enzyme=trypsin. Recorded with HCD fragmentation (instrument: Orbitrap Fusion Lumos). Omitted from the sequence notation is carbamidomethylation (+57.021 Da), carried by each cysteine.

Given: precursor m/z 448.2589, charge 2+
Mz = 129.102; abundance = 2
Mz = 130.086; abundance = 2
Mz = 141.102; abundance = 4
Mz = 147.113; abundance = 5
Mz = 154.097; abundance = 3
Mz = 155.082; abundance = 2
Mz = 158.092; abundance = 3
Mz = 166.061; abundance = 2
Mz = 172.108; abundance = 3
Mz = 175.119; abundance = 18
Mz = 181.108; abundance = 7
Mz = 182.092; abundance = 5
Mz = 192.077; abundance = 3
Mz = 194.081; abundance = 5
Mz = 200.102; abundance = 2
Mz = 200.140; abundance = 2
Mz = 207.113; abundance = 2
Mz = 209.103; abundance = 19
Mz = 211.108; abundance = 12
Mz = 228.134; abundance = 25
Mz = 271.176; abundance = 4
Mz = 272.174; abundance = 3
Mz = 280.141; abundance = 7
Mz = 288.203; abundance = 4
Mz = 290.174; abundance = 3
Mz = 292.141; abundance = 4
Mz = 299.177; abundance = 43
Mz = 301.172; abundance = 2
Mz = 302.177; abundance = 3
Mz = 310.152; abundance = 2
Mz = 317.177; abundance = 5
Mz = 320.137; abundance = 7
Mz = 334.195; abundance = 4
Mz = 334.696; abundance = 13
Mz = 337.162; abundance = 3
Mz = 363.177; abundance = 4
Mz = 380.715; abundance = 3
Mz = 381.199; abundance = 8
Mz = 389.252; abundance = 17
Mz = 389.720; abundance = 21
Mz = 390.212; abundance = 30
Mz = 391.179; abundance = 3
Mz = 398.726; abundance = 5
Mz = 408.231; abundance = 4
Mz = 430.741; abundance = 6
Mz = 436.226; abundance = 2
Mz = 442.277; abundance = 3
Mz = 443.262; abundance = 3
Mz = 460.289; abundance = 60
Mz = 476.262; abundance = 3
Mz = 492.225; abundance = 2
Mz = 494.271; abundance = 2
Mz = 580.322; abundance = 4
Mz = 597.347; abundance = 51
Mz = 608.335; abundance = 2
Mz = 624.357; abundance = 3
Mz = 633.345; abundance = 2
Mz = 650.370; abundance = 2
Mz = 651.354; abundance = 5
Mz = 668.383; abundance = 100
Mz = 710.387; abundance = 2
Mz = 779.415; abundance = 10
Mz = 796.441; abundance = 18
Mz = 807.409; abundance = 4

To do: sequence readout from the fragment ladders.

Precursor record: m/z 448.2589 | charge 2+ | neutral mass 894.503 Da.

y ladder (C-terminus first), start = water + proton (19.018):
y1 175.119: +156.101 = R
y2 288.203: +113.084 = L/I
y3 389.252: +101.049 = T
y4 460.289: +71.037 = A
y5 597.347: +137.058 = H
y6 668.383: +71.036 = A
y7 796.441: +128.058 = Q
From: last y ion; to: whole peptide (MH+); difference: 99.07 = V

b series (read from the N-terminus; start 1.007, a proton):
b2 228.134: +227.127 = a gap that may be A + R, or L/I + N, or Q + V (this step gives no order)
b4 436.226: +208.092 = a gap that may be A + H (this step gives no order)

So the match is VQAHATLR, and its mass works out to 894.504 Da. The mass differences alone cannot distinguish L from I.

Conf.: firm
Interpreted peaks:
  175.119 y1 +R
  288.203 y2 +L
  389.252 y3 +T
  460.289 y4 +A
  597.347 y5 +H
  668.383 y6 +A
  334.696 y6^2+
  796.441 y7 +Q
  398.726 y7^2+
  228.134 b2 +VQ
  436.226 b4 +AH
  158.092 y1-NH3
  442.277 y4-H2O
  443.262 y4-NH3
  580.322 y5-NH3
  290.174 y5-H2O^2+
  650.370 y6-H2O
  651.354 y6-NH3
  779.415 y7-NH3
  389.720 y7-H2O^2+
  390.212 y7-NH3^2+
  211.108 b2-NH3
  200.140 a2
  271.176 a3
  172.108 internal-QA-CO
  181.108 internal-AH-CO
  200.102 internal-QA
  209.103 internal-AH
  280.141 internal-AHA
  292.141 internal-HAT-H2O
  310.152 internal-HAT
  337.162 internal-QAH